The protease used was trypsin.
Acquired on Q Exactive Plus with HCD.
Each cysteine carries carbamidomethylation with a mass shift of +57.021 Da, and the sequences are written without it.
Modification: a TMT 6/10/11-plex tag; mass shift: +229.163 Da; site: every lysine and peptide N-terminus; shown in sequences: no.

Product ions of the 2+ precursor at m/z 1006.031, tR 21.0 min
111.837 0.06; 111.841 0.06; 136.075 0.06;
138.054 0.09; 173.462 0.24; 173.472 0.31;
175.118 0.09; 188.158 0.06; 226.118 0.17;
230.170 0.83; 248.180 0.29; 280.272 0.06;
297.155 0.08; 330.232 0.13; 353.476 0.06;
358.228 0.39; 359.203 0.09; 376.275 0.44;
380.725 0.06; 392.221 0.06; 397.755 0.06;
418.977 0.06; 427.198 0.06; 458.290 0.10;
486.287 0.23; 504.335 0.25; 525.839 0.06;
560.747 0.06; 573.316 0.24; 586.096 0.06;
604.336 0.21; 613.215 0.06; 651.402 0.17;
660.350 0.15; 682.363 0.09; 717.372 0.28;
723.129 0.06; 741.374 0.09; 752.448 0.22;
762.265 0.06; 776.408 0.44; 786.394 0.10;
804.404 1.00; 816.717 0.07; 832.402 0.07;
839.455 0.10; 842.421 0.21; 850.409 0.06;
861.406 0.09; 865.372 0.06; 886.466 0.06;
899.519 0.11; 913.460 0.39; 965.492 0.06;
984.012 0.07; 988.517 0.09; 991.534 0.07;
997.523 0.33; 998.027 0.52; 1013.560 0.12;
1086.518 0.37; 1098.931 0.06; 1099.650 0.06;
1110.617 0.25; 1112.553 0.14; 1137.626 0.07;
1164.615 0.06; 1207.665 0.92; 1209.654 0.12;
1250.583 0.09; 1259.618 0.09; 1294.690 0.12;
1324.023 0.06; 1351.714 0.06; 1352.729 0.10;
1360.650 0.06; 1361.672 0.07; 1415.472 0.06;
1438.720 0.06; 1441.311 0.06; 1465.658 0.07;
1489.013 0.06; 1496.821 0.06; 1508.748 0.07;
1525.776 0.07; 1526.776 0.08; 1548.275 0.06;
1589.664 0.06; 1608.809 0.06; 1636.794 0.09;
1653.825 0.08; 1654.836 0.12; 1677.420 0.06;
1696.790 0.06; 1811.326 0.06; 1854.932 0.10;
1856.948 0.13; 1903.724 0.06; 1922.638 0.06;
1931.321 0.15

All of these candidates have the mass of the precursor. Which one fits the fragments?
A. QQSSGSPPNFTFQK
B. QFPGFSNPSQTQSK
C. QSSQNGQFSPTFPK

A, QQSSGSPPNFTFQK. Compare the matched b and y ions: 21 for A, 3 for B and 5 for C.

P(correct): 0.99
Marked peaks:
m/z 230.170: tag ion
m/z 330.232: a1
m/z 358.228: b1
m/z 376.275: y1
m/z 458.290: a2
m/z 486.287: b2
m/z 504.335: y2
m/z 573.316: b3
m/z 604.336: y8++
m/z 651.402: y3
m/z 660.350: b4
m/z 717.372: b5
m/z 752.448: y4
m/z 776.408: a6
m/z 786.394: b6-H2O
m/z 804.404: b6
m/z 899.519: y5
m/z 997.523: p-NH3++
m/z 998.027: p-NH3++ isotope
m/z 1013.560: y6
m/z 1110.617: y7
m/z 1112.553: b9
m/z 1207.665: y8
m/z 1259.618: b10
m/z 1294.690: y9
m/z 1351.714: y10
m/z 1352.729: y10 isotope
m/z 1508.748: y12-NH3
m/z 1525.776: y12
m/z 1526.776: y12 isotope
m/z 1653.825: y13
m/z 1654.836: y13 isotope